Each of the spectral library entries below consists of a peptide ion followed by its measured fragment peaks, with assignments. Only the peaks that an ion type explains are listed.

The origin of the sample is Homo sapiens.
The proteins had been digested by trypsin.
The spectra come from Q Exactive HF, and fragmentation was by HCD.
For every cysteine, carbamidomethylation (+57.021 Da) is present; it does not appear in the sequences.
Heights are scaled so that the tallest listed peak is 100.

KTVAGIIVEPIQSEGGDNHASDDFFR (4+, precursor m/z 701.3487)
BEGIN PEAKS
  683.443|100 <b7>
  832.836|83 <y15-17^2>
  911.566|79 <b9>
  570.362|71 <b6>
  120.081|66 <immonium F>
  777.315|65 <y14^2>
  946.415|57 <y17^2>
  857.380|57 <y7>
  669.280|52 <y12^2>
  110.072|51 <immonium H>
  782.519|46 <b8>
  841.347|44 <y15^2>
  102.055|41 <immonium E>
  175.119|40 <y1>
  469.255|39 <y3>
  101.071|38 <immonium Q>
  786.340|37 <y6>
  339.203|36 <PIQ internal>
  584.283|32 <y4>
  228.134|29 <VAG internal>
  832.336|28 <y15-18^2>
  994.444|26 <y8>
  631.281|24 <y17^3>
  242.150|22 <AGI internal>
  1337.531|18 <y12>
  1108.478|18 <y9>
END PEAKS
Certainty: 99%